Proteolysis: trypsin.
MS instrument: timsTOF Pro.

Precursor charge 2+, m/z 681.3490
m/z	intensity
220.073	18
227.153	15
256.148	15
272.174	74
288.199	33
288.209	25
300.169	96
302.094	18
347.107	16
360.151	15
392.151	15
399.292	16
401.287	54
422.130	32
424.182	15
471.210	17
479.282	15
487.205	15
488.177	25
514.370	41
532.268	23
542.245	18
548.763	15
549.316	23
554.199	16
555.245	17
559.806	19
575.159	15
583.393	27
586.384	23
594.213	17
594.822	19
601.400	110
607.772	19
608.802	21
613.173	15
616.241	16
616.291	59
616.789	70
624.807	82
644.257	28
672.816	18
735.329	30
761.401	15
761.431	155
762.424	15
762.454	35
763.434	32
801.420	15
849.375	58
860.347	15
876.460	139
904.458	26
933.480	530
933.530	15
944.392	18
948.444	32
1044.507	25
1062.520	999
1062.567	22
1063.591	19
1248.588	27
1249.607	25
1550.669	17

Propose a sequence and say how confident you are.
LWEGDC(cam)SLILR 99%

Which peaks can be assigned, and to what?
a2 = 272.174 | y2 = 288.199 | b2 = 300.169 | y3 = 401.287 | int. WEGD = 488.177 | y4 = 514.370 | y5-18 = 583.393 | y5 = 601.400 | y10-17^2 = 616.291 | y10-17^2 M+1 = 616.789 | y10^2 = 624.807 | y6 = 761.431 | y7 = 876.460 | y8 = 933.480 | y9-18 = 1044.507 | y9 = 1062.520 | y10 = 1248.588

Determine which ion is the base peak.
The ion y9 accounts for m/z 1062.520: the last 9 residues (EGDCSLILR), charge 1+.